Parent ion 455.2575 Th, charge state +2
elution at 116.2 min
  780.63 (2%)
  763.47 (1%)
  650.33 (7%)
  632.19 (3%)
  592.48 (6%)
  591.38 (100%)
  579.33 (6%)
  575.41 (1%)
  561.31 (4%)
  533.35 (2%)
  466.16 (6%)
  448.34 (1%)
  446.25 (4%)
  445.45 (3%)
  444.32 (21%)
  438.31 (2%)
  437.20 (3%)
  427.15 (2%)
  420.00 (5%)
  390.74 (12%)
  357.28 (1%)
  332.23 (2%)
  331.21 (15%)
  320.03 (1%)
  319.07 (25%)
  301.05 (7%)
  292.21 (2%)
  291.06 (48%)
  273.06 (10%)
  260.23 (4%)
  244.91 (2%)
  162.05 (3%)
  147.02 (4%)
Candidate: no reliable match

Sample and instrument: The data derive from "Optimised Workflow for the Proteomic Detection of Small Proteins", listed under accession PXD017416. The sample analysed here came from Bacillus subtilis subsp. subtilis str. 168. Digestion of the proteins employed trypsin. Fragmentation technique: CID. The fragment scans are low resolution (about ±0.5 m/z).